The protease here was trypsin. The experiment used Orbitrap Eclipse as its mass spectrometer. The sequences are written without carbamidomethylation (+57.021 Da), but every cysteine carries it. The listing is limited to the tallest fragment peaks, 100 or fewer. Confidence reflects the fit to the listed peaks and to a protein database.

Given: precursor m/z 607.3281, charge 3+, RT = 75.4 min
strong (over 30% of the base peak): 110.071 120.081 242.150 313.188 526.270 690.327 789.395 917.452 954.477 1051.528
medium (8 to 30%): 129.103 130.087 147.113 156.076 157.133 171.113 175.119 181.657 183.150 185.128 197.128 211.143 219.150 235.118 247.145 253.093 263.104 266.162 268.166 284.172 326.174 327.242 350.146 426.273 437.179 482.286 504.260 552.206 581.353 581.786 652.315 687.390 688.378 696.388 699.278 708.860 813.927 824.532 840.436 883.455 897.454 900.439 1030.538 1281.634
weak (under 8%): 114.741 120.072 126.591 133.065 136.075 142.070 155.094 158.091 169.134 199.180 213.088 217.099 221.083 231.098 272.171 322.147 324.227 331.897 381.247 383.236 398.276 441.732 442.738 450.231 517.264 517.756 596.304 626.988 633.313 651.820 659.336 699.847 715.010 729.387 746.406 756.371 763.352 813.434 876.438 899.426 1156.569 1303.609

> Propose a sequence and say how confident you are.
IGALAITEPGGGSDVGHLR
How sure: confident

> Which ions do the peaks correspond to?
Imm-H at 110.07; y1-NH3+ at 158.09; b2+ at 171.11; y1+ at 175.12; b3+ at 242.15; int(GALA) at 313.19; a5+ at 398.28; b5+ at 426.27; y4+ at 482.29; y11-H2O++ at 517.26; y11-NH3++ at 517.76; y11++ at 526.27; y5+ at 581.35; y12-H2O++ at 581.79; y6+ at 696.39; y8+ at 840.44; y9+ at 897.45; y10+ at 954.48; y11+ at 1051.53; y13+ at 1281.63
Looks chimeric with: ALLQVGETMPR [z=2] - b2+ at 185.13; y2+ at 272.17; y4+ at 504.26; y6+ at 690.33; y7+ at 789.40; y8+ at 917.45; y9+ at 1030.54